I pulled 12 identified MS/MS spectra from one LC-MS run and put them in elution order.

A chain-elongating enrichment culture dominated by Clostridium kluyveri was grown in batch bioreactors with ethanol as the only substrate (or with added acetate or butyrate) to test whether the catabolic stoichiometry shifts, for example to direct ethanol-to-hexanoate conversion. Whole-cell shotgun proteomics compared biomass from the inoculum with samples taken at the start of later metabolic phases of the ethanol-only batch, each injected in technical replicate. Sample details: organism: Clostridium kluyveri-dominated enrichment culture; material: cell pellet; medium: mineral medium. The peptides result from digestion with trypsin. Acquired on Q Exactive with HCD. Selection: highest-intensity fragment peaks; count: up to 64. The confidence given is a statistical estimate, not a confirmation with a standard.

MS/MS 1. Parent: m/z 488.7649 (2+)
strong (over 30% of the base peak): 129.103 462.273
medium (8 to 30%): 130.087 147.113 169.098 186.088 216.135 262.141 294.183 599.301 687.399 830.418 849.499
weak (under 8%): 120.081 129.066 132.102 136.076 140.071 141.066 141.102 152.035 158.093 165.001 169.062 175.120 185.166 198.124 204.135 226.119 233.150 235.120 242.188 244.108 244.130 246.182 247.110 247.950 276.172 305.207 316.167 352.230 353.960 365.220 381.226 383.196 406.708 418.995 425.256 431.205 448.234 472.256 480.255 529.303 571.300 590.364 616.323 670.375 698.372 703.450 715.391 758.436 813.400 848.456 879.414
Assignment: QYRPAVDK
ID confidence: 0.99
Other candidates: none in contention
Interpreted peaks:
129.103 y1-H2O
130.087 y1-NH3
136.076 imm(Y)
147.113 y1
244.130 y2-H2O
262.141 y2
383.196 internal PAVD
406.708 b7-H2O++
431.205 b3-NH3
448.234 b3
480.255 parent-NH3++
529.303 y5
599.301 b5-NH3
616.323 b5
687.399 a6
698.372 b6-NH3
715.391 b6
813.400 b7-NH3
830.418 b7

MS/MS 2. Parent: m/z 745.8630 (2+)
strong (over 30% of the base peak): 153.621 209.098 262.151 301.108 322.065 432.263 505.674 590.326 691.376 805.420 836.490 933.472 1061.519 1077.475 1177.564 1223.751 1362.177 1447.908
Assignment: VSQDQQNTGTAVSR
ID confidence: 0.99
Other candidates: none in contention
Interpreted peaks:
262.151 y2
432.263 y4
590.326 y6
691.376 y7
805.420 y8
933.472 y9
1061.519 y10

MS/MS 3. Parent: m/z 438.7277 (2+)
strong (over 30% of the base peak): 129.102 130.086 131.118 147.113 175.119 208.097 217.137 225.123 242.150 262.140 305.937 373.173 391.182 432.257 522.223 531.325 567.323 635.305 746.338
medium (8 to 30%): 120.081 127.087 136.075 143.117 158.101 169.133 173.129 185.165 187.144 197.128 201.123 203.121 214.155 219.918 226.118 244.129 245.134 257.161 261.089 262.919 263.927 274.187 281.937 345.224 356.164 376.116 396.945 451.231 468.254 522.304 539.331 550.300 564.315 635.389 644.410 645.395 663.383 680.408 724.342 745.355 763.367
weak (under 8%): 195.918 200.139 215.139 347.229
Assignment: LQLMEDK
ID confidence: 0.99
Other candidates: none in contention
Interpreted peaks:
129.102 y1-H2O
130.086 y1-NH3
147.113 y1
214.155 a2
225.123 b2-NH3
242.150 b2
244.129 y2-H2O
262.140 y2
373.173 y3-H2O
376.116 internal MED
391.182 y3
522.223 y4
635.305 y5
745.355 y6-H2O
746.338 y6-NH3
763.367 y6

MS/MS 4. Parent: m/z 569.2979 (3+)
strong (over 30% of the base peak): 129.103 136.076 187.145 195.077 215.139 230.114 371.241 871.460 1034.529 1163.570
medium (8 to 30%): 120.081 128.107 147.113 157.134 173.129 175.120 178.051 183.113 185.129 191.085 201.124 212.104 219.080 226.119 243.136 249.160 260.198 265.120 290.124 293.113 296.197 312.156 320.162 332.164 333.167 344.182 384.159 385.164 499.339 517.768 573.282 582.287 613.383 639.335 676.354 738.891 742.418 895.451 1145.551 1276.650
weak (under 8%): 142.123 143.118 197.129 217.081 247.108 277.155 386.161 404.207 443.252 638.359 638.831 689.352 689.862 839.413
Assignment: TQVTIEYEENKPVR
ID confidence: 0.99
Other candidates: none in contention
Interpreted peaks:
136.076 imm(Y)
173.129 internal VT-CO
175.120 y1
183.113 internal VT-H2O
187.145 internal TI-CO
197.129 internal PV
201.124 internal VT
212.104 b2-H2O
215.139 internal TI
230.114 b2
243.136 internal IE
265.120 internal EY-CO
293.113 internal EY
312.156 b3-NH3
344.182 internal TIE
371.241 y3
443.252 internal VTIE
499.339 y4
517.768 y8++
573.282 y9-H2O++
582.287 y9++
613.383 y5
638.831 y10++
689.352 y11++
738.891 y12++
742.418 y6
871.460 y7
1034.529 y8
1145.551 y9-H2O
1163.570 y9
1276.650 y10

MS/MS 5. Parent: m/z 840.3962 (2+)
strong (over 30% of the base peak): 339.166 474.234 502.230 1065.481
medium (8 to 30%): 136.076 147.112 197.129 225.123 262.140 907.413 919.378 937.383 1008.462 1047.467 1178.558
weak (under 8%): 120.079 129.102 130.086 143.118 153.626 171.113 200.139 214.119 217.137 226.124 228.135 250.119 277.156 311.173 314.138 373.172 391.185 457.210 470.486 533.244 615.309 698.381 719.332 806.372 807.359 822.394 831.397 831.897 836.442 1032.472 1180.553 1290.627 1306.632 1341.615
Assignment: [Gln->pyro-Glu]-QLNYLGTTSGRDEDK
ID confidence: 0.99
Other candidates: none in contention
Interpreted peaks:
129.102 y1-H2O
130.086 y1-NH3
136.076 imm(Y)
143.118 internal LG-CO
147.112 y1
171.113 internal LG
197.129 a2
200.139 internal LN-CO
225.123 b2
226.124 b2 isotope
228.135 internal LN
262.140 y2
277.156 internal YL
311.173 a3
339.166 b3
373.172 y3-H2O
391.185 y3
474.234 a4
502.230 b4
533.244 y10++
615.309 b5
719.332 y6
806.372 y7
831.397 parent-H2O++
831.897 parent-H2O++ isotope
907.413 y8
1008.462 y9
1047.467 y10-H2O
1065.481 y10
1178.558 y11
1341.615 y12

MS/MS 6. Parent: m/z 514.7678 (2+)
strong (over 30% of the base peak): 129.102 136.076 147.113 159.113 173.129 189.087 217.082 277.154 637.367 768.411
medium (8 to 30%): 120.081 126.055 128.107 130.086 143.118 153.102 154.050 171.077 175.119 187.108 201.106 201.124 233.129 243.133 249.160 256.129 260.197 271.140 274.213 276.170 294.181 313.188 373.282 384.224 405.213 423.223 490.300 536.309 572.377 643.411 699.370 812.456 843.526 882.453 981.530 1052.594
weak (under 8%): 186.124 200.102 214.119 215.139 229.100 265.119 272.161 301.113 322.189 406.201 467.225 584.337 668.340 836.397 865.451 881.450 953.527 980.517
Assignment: SELYIEFK
ID confidence: 0.99
Other candidates: none in contention
Interpreted peaks:
120.081 imm(F)
129.102 y1-H2O
130.086 y1-NH3
136.076 imm(Y)
147.113 y1
189.087 a2
217.082 b2
276.170 y2-H2O
277.154 y2-NH3
294.181 y2
405.213 y3-H2O
406.201 y3-NH3
423.223 y3
536.309 y4
699.370 y5
812.456 y6

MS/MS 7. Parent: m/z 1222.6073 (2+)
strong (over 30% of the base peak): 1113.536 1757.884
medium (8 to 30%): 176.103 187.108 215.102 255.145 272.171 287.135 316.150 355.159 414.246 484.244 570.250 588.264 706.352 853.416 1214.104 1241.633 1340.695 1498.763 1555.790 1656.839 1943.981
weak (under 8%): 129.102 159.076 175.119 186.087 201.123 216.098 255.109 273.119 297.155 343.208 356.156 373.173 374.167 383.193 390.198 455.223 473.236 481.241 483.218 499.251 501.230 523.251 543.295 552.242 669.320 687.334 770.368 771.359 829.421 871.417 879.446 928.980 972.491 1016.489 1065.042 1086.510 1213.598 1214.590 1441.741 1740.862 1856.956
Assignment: DVTGQSVTTGGTVKPYFYEAAPR
ID confidence: 0.99
Other candidates: none in contention
Interpreted peaks:
159.076 internal TG
175.119 y1
186.087 internal GQ
187.108 a2
201.123 internal VT
215.102 b2
216.098 internal QS
255.109 internal GQS-H2O
255.145 y2-NH3
272.171 y2
273.119 internal GQS
287.135 internal TGQ
316.150 b3
343.208 y3
355.159 b4-H2O
373.173 b4
374.167 internal TGQS
414.246 y4
473.236 a5
483.218 b5-H2O
501.230 b5
570.250 b6-H2O
588.264 b6
669.320 b7-H2O
687.334 b7
706.352 y6
770.368 b8-H2O
771.359 b8-NH3
853.416 y7
871.417 b9-H2O
879.446 y16++
928.980 y17++
972.491 y18++
1016.489 y8
1065.042 y20++
1086.510 b12-H2O
1113.536 y9
1213.598 parent-H2O++
1214.104 parent-NH3++
1241.633 y10
1340.695 y11
1441.741 y12
1498.763 y13
1555.790 y14
1656.839 y15
1740.862 y16-NH3
1757.884 y16
1856.956 y17
1943.981 y18

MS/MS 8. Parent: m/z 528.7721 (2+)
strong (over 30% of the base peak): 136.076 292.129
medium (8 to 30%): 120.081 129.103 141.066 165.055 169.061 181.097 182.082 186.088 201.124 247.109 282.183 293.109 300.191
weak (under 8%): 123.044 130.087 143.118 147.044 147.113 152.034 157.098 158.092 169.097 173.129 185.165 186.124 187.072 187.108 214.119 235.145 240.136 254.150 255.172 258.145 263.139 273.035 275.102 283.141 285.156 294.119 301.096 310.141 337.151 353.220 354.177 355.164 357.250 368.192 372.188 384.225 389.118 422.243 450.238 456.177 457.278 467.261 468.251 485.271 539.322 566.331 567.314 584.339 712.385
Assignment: ANVSLVYQY
ID confidence: 0.99
Other candidates: none in contention
Interpreted peaks:
136.076 imm(Y)
158.092 a2
169.061 b2-NH3
169.097 internal VS-H2O
173.129 internal SL-CO
182.082 y1
186.088 b2
186.124 internal NV-CO
187.108 internal VS
201.124 internal SL
214.119 internal NV
235.145 internal VY-CO
263.139 internal VY
282.183 internal VSL-H2O
285.156 b3
292.129 y2-H2O
300.191 internal VSL
310.141 y2
354.177 b4-H2O
355.164 b4-NH3
372.188 b4
456.177 y3-NH3
457.278 a5
467.261 b5-H2O
468.251 b5-NH3
485.271 b5
566.331 b6-H2O
567.314 b6-NH3
584.339 b6

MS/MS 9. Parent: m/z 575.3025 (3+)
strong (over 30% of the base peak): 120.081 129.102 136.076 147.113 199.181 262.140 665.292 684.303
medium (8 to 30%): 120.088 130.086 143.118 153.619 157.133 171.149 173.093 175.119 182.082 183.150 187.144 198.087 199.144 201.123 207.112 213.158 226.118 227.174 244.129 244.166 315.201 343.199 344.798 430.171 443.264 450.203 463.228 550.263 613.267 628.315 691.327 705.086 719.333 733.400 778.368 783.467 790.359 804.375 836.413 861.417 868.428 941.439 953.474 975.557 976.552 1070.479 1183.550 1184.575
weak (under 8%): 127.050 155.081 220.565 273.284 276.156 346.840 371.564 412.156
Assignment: VVDKVIEYIDSC[Carbamidomethyl]GVK
ID confidence: 0.99
Other candidates: none in contention
Interpreted peaks:
129.102 y1-H2O
130.086 y1-NH3
136.076 imm(Y)
147.113 y1
171.149 a2
199.144 b2
343.199 internal VDK
463.228 y4
550.263 y5
665.292 y6
778.368 y7
783.467 b7
941.439 y8
1070.479 y9

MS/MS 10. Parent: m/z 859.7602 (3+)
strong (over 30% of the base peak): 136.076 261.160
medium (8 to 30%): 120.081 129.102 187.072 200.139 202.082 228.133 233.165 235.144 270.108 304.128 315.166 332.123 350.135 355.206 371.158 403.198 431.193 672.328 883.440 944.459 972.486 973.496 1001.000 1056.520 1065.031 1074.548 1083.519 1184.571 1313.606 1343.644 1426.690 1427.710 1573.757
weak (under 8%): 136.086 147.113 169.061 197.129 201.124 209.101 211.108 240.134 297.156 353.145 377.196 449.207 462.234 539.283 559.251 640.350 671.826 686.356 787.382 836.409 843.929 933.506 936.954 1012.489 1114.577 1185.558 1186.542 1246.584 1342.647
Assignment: EGYVQISNIFLETAENEREHAK
ID confidence: 0.99
Other candidates: none in contention
Interpreted peaks:
120.081 imm(F)
129.102 y1-H2O
136.076 imm(Y)
147.113 y1
169.061 b2-H2O
187.072 b2
200.139 y2-H2O
201.124 y2-NH3
202.082 internal SN
209.101 internal HA
228.133 internal VQ
233.165 internal IF-CO
261.160 internal IF
297.156 internal ISN-H2O
315.166 internal ISN
332.123 b3-H2O
350.135 b3
355.206 y3
431.193 b4-H2O
449.207 b4
462.234 internal SNIF
559.251 b5-H2O
640.350 y5
672.328 b6-H2O
787.382 y13++
843.929 y14++
883.440 y7
944.459 y16++
1001.000 y17++
1012.489 y8
1056.520 y18-NH3++
1065.031 y18++
1083.519 y9
1114.577 y19++
1184.571 y10
1313.606 y11
1426.690 y12
1573.757 y13

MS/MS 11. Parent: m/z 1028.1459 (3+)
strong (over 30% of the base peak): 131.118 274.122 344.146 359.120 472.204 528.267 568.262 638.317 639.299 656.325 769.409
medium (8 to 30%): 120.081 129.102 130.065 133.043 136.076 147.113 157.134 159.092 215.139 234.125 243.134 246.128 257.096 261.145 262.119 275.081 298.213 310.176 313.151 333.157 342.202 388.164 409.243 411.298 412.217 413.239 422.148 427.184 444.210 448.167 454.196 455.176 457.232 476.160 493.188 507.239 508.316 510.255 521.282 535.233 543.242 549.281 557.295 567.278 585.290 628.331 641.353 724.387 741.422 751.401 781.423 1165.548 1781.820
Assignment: IC[Carbamidomethyl]NFAFPTNVHPEEDTSLNDWSVVYK
ID confidence: 0.90
Other candidates: none in contention
Interpreted peaks:
120.081 imm(F)
129.102 y1-H2O
133.043 imm(C(cam))
136.076 imm(Y)
147.113 y1
159.092 imm(W)
246.128 a2
274.122 b2
310.176 y2
313.151 internal PTN
333.157 internal NFA
388.164 b3
409.243 y3
412.217 internal PTNV
422.148 internal C[Carbamidomethyl]NF
493.188 internal C[Carbamidomethyl]NFA
507.239 a4
508.316 y4
535.233 b4
549.281 internal PTNVH
656.325 y11++
781.423 y6
1165.548 y20++
1781.820 y15

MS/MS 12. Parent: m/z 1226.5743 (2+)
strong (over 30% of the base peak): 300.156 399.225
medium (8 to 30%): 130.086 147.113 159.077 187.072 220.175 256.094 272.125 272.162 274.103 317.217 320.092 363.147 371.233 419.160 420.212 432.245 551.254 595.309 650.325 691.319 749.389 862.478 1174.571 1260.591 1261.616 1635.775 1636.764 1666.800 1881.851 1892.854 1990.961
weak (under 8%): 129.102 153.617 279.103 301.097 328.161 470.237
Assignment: DALVVGDM[Oxidation]PFMSYQTSVYDAVK
ID confidence: 0.85
Other candidates: none in contention
Interpreted peaks:
129.102 y1-H2O
130.086 y1-NH3
147.113 y1
159.077 a2
187.072 b2
272.125 internal VGD
272.162 a3
300.156 b3
317.217 y3
320.092 internal GDM[Oxidation]
399.225 b4
419.160 internal VGDM[Oxidation]
432.245 y4
595.309 y5
1635.775 y14